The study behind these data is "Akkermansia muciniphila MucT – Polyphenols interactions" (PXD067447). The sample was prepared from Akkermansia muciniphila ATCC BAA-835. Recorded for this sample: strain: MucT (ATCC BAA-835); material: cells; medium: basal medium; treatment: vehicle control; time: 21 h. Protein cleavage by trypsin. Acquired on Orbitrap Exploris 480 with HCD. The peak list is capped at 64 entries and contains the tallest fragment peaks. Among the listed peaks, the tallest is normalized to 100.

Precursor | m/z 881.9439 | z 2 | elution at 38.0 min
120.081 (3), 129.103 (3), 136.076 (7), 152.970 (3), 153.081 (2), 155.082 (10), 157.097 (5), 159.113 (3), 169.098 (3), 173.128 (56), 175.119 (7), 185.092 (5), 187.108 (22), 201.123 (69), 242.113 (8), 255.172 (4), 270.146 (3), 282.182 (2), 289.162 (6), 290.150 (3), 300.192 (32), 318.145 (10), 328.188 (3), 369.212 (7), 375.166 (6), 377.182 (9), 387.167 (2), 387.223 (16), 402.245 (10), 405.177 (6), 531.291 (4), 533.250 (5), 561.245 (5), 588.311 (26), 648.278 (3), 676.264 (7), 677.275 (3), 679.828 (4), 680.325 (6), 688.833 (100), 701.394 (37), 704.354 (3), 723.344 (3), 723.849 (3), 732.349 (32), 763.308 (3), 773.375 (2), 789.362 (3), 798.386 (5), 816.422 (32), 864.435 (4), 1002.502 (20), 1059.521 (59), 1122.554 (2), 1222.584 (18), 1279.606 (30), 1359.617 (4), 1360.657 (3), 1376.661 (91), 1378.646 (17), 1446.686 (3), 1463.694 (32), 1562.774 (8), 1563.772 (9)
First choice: SIVSPGYGWDLGELNR
P(correct): 99%
Next best: none found
Theoretical neutral mass: 1761.8686 Da
Intensity explained: 87%
Bond coverage: 14 of 15
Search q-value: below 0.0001
Measured neutral mass: 1761.873 Da
Assigned peaks:
175.12 → y1
289.16 → y2
402.25 → y3
531.29 → y4
588.31 → y5
701.39 → y6
816.42 → y7
1002.50 → y8
1059.52 → y9
1222.58 → y10
1279.61 → y11
1376.66 → y12
688.83 → y12++
1463.69 → y13
732.35 → y13++
201.12 → b2
300.19 → b3
387.22 → b4
679.83 → y12-H2O++
680.33 → y12-NH3++
723.34 → y13-H2O++
773.38 → y14-NH3++
282.18 → b3-H2O
369.21 → b4-H2O
173.13 → a2
155.08 → int(PG)
157.10 → int(SP-CO)
159.11 → int(VS-CO)
169.10 → int(VS-H2O)
185.09 → int(SP)
187.11 → int(VS)
242.11 → int(SPG)
318.15 → int(PGY)
375.17 → int(PGYG)
405.18 → int(SPGY)
561.25 → int(PGYGW)
136.08 → imm Y
723.85 → y13-H2O++ 13C